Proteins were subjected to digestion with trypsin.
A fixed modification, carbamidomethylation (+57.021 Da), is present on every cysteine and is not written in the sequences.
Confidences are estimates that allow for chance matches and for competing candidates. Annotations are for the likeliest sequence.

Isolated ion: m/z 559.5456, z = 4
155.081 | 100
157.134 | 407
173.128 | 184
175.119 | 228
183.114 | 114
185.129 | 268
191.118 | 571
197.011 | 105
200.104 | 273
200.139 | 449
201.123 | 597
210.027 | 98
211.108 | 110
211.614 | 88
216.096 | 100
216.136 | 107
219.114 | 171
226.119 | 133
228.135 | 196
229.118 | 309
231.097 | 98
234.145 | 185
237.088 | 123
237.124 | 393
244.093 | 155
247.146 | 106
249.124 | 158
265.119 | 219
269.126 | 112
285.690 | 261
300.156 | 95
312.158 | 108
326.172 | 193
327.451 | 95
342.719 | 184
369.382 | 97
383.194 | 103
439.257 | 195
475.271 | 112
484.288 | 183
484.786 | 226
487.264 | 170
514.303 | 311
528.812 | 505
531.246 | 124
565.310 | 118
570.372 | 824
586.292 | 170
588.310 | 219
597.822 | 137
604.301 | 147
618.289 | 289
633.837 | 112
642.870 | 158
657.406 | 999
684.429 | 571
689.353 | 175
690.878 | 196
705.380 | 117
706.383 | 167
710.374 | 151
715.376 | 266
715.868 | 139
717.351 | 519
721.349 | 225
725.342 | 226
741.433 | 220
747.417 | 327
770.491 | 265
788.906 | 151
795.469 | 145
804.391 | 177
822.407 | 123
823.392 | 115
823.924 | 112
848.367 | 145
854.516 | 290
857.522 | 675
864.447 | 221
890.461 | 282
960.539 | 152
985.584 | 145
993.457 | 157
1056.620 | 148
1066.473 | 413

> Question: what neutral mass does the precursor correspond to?
Result 2234.153 Da; calc: (m/z − 1.00728) × 4.

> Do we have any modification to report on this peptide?
Nope.

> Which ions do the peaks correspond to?
191.118 -> a2, 200.139 -> y3-NH3 2+, 219.114 -> b2, 285.690 -> y5 2+, 300.156 -> internal DIA, 484.288 -> y9-H2O 2+, 484.786 -> y9-NH3 2+, 528.812 -> y10 2+, 570.372 -> y5, 642.870 -> y12 2+, 657.406 -> y6, 721.349 -> b7, 770.491 -> y7, 804.391 -> b8-H2O, 822.407 -> b8, 857.522 -> y8, 985.584 -> y9, 1056.620 -> y10, 1066.473 -> b10

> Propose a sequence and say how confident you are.
AFDKGTTTEDIAQSISPGLRK
Conf.: near certain

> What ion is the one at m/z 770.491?
The identity of the m/z 770.491 peak is y7: the last 7 residues (ISPGLRK), charge 1+.